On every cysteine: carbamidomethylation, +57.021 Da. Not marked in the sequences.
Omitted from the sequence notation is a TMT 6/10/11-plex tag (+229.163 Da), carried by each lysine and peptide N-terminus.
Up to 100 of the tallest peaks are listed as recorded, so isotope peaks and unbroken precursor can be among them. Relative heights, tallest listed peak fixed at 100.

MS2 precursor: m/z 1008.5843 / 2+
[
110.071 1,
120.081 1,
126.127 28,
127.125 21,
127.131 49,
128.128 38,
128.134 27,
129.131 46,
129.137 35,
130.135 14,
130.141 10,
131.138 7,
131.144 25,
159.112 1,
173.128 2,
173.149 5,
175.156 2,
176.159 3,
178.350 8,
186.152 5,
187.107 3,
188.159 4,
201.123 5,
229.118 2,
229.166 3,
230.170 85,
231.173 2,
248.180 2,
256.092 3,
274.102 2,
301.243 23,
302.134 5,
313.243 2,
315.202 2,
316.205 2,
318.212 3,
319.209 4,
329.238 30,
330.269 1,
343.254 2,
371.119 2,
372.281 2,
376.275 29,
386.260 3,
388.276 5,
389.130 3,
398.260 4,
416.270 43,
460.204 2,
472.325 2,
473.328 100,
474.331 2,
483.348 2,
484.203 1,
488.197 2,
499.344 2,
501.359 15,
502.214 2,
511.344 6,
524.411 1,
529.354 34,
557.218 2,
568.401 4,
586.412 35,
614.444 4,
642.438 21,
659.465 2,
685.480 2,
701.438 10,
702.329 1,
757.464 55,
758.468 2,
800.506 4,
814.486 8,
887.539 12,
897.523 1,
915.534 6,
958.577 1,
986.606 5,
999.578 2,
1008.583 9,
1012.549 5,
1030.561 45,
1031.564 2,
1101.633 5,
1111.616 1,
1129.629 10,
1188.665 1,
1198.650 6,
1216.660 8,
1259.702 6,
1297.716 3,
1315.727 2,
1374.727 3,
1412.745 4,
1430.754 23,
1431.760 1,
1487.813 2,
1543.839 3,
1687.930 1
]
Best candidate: VSLLDGTDVSVDLPK (99%)
Precursor mass error: -0.8 ppm
Intensity explained: 93%
Backbone bonds with an ion: 14 of 14
Neutral mass: 2015.154 Da
Residues whose order the peaks leave open: none
Interpreted peaks:
| m/z | ion |
|---|---|
| 473.328 | y2+ |
| 230.170 | intact tag |
| 757.464 | b5+ |
| 127.131 | reporter ion |
| 129.131 | reporter ion |
| 1030.561 | b8+ |
| 416.270 | b2+ |
| 128.128 | reporter ion |
| 129.137 | reporter ion |
| 586.412 | y3+ |
| 529.354 | b3+ |
| 329.238 | b1+ |
| 376.275 | y1+ |
| 126.127 | reporter ion |
| 128.134 | reporter ion |
| 131.144 | reporter ion |
| 1430.754 | b12+ |
| 301.243 | a1+ |
| 127.125 | reporter ion |
| 642.438 | b4+ |
| 501.359 | a3+ |
| 130.135 | reporter ion |
| 887.539 | y6+ |
| 1129.629 | b9+ |
| 701.438 | y4+ |
| 130.141 | reporter ion |
| 1008.583 | p++ |
| 1216.660 | b10+ |
| 814.486 | b6+ |
| 131.138 | reporter ion |
| 1259.702 | y10+ |
| 1198.650 | b10-H2O+ |
| 915.534 | b7+ |
| 511.344 | b3-H2O+ |
| 388.276 | a2+ |
| 302.134 | internal-DVS |
| 1012.549 | b8-H2O+ |
| 986.606 | y7+ |
| 1101.633 | y8+ |
| 201.123 | internal-SL |
| 614.444 | a4+ |
| 568.401 | y3-H2O+ |
| 398.260 | b2-H2O+ |
| 800.506 | y5+ |
| 1412.745 | b12-H2O+ |
| 187.107 | internal-VS |
| 389.130 | internal-DGTD |
| 1543.839 | b13+ |
| 256.092 | internal-DGT-H2O |
| 1297.716 | b11-H2O+ |
| 1374.727 | y11+ |
| 1315.727 | b11+ |
| 474.331 | y2+ isotope |
| 1031.564 | b8+ isotope |
| 173.128 | internal-SL-CO |
| 274.102 | internal-DGT |
| 758.468 | b5+ isotope |
| 999.578 | p-H2O++ |
| 231.173 | intact tag isotope |
| 229.118 | internal-LD |
| 1487.813 | y12+ |
| 159.112 | internal-VS-CO |
| 1188.665 | a10+ |
| 1431.760 | b12+ isotope |
| 1687.930 | y14+ |
| 1111.616 | b9-H2O+ |
| 897.523 | b7-H2O+ |

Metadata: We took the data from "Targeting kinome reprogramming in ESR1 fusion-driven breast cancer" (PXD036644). Organisms in this study: Homo sapiens and Mus musculus. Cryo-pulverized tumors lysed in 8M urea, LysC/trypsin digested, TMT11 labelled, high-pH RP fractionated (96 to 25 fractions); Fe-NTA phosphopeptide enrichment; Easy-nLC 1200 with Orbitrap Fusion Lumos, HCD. Sample conditions: material: patient-derived xenograft tumor; clinical group: ER-positive breast cancer; fraction: 05. The proteins were cleaved with trypsin. For these spectra the fragmentation method was HCD.